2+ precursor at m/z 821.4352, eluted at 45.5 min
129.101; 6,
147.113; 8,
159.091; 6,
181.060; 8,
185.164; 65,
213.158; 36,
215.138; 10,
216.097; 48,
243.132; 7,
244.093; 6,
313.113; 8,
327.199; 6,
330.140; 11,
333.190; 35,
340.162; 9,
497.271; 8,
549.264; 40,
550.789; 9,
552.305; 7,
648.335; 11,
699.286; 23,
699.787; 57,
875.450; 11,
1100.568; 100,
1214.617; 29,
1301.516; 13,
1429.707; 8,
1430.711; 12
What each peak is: 147.113 (y1 +K) | 333.190 (y2 +W) | 549.264 (y4 +SE) | 648.335 (y5 +V) | 875.450 (y7 +NL) | 1100.568 (y9 +PQ) | 550.789 (y9^2) | 1214.617 (y10 +N) | 1429.707 (y12 +SQ) | 213.158 (b2 +LV) | 129.101 (y1-18) | 185.164 (a2) | 216.097 (int SQ) | 327.199 (int NLV) | 330.140 (int SQN) | 340.162 (int QNP) | 159.091 (immonium W) | 1430.711 (y12+i)
Call: LVSQNPQNLVSEWK
Certainty: near certain
PTMs: none
Calculated mass: 1640.8522 Da
Mass error: +2.2 ppm
Matched intensity: 75%
Protein: DNA damage-binding protein 1 (ddb1, Q6P6Z0)

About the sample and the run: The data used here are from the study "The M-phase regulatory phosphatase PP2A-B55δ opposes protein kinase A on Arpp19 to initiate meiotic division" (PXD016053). organism=Xenopus laevis. Digestion: trypsin. Spectrometer: Q Exactive Plus.